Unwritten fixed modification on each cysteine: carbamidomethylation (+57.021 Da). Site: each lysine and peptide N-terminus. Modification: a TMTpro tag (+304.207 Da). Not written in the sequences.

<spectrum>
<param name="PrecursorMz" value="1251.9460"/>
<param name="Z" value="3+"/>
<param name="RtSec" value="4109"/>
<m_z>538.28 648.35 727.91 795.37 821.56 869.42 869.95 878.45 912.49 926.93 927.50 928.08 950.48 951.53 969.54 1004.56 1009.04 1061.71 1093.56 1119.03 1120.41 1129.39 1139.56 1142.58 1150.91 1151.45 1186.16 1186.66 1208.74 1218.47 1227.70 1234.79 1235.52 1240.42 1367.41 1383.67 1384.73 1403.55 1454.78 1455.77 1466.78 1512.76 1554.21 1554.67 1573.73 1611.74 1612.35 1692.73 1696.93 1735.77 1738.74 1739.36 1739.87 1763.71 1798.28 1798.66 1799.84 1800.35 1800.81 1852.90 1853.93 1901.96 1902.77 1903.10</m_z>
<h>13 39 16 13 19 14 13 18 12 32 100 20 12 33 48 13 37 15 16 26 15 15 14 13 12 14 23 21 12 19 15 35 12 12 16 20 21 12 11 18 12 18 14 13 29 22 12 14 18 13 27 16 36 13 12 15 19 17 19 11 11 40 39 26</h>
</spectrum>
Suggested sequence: LDDSSEAKGPEDYPEEGVEESSGEASK
Certainty: confident
Other candidates: nothing close
Modifications: only the fixed ones | Error: -1.3 ppm | Share of listed intensity explained: 39% | Backbone bonds with an ion: 14 of 26 | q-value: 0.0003 | Taxon: Homo sapiens | Precursor neutral mass: 3752.816 Da | Residues whose order the peaks leave open: L1-D2, E6-K8, G9-E11, G17-V18, G23-A25, S26-K27
Peaks accounted for: 538.28 y2, 795.37 y5, 969.54 y7, 1227.70 y9, 1383.67 y11, 1512.76 y12, 821.56 y13^2, 1738.74 y14, 1901.96 y15, 1150.91 y19^2, 1466.78 y22^2, 1554.21 y24^2, 1611.74 y25^2, 648.35 b3, 1454.78 b8, 727.91 b8^2, 869.42 b11^2, 1852.90 b12, 926.93 b12^2, 1186.16 b16^2, 1004.56 b7-H2O, 951.53 y15^2 or b6, 1853.93 b12 isotope, 1902.77 y15 isotope

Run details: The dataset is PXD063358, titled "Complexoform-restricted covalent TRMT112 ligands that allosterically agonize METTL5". The specimen is from Homo sapiens. Sample details: strain: Ramos; material: cells; extract: streptavidin enrichment of probe-labelled proteins (protein-directed ABPP); method: TMT multiplex, MS3, Orbitrap; multiplexed conditions: DMSO or competitors FWG-1A, FWG-1B, FWG-2A, FWG-2B (50 µM, 3 h) followed by alkyne probes FWG-3A, FWG-3B, FWG-4A, FWG-4B (10 µM, 1 h); fraction: 03. Proteolysis was carried out with trypsin. Fragmentation was carried out by CID. Fragment masses are of low resolution, good to about 0.5 m/z.